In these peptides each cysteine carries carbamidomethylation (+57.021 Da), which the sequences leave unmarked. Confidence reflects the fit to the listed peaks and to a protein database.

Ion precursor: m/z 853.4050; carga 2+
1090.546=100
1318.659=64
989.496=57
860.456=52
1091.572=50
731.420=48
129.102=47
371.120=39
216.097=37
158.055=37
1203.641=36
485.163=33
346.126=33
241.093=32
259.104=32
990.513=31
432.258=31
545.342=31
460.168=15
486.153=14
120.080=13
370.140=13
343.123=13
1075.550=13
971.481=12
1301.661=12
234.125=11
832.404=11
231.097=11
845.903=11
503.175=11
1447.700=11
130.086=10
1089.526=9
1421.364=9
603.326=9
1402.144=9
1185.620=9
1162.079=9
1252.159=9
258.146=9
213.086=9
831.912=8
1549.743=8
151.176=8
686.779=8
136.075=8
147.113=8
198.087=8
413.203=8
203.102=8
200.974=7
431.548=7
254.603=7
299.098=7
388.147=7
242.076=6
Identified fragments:
m/z 147.113: y1
m/z 432.258: y3
m/z 545.342: y4
m/z 731.420: y5
m/z 860.456: y6
m/z 989.496: y7
m/z 1090.546: y8
m/z 1203.641: y9
m/z 1318.659: y10
m/z 1447.700: y11
m/z 158.055: b1
m/z 259.104: b2
m/z 388.147: b3
m/z 503.175: b4
m/z 129.102: y1-18
m/z 130.086: y1-17
m/z 258.146: y2-18
m/z 971.481: y7-18
m/z 1185.620: y9-18
m/z 1301.661: y10-17
m/z 241.093: b2-18
m/z 242.076: b2-17
m/z 370.140: b3-18
m/z 371.120: b3-17
m/z 485.163: b4-18
m/z 486.153: b4-17
m/z 203.102: int TE-28
m/z 213.086: int TE-18
m/z 231.097: int TE
m/z 346.126: int TED
Matches:
* (+43.01)-NTEDLTEEWLREK [high, 99%]
Modified residues: carbamylation on the N-terminus
Intensity explained: 70%
Cleavages seen: 11 of 12
From protein: Glia maturation factor beta (GMFB, P60983)
Position in protein: 125-137
Measured neutral mass: 1704.795 Da
Order not shown by the fragments: R11-E12

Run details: The material is from Homo sapiens. Sample conditions: material: lung tissue; clinical group: lung squamous cell carcinoma tumor; method: label-free LC-MS/MS, Q Exactive, basic reversed-phase fractionation; fraction: bRPLC fraction 04. Protease for the digest: trypsin. Precursors were fragmented using HCD.